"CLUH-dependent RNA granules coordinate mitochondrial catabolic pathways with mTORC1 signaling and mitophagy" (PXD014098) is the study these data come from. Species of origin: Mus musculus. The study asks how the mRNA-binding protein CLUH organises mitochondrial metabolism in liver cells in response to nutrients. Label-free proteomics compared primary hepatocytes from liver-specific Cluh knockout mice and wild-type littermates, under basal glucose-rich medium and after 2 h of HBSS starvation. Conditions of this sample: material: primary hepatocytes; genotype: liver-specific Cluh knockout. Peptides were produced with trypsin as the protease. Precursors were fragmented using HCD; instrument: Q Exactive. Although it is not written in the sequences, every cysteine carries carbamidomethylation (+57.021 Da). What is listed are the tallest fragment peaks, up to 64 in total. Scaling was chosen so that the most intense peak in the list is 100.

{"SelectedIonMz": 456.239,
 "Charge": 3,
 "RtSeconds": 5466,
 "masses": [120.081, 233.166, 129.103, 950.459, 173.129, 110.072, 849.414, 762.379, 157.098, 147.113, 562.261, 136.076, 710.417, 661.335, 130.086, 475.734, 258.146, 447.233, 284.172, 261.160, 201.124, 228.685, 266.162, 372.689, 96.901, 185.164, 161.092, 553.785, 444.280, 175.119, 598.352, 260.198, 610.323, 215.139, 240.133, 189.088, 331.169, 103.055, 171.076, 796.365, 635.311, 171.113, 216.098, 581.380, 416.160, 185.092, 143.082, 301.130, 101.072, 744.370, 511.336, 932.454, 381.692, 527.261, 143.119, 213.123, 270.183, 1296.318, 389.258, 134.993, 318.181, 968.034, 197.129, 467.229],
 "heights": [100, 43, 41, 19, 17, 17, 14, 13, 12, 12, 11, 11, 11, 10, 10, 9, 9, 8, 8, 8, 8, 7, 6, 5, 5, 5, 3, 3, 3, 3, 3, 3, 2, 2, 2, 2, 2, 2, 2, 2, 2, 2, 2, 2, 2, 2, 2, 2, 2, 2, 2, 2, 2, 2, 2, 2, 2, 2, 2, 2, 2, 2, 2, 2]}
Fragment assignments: 110.072 [immonium H] | 120.081 [immonium F] | 129.103 [y1-18] | 130.086 [y1-17] | 136.076 [immonium Y] | 143.119 [int. LG-28] | 147.113 [y1] | 157.098 [int. GV] | 161.092 [int. TS-28] | 171.076 [int. TS-18] | 171.113 [int. LG] | 173.129 [int. VT-28] | 189.088 [int. TS] | 201.124 [int. VT] | 233.166 [a2] | 240.133 [int. GVT-18] | 258.146 [int. GVT] | 261.160 [b2] | 266.162 [y2-18] | 270.183 [int. LGV] | 284.172 [y2] | 301.130 [int. YH] | 318.181 [b3] | 331.169 [y5^2+] | 372.689 [y6-18^2+] | 381.692 [y6^2+] | 416.160 [int. DYH] | 447.233 [y3] | 475.734 [y8^2+] | 553.785 [y10^2+] | 562.261 [y4] | 610.323 [y11^2+] | 661.335 [y5] | 744.370 [y6-18] | 762.379 [y6] | 849.414 [y7] | 932.454 [y8-18] | 950.459 [y8]
Call: FLGVTSTVDYHK
Confidence: 99%
Modified residues: none
Monoisotopic mass: 1365.6929 Da
Protein's organism: Mus musculus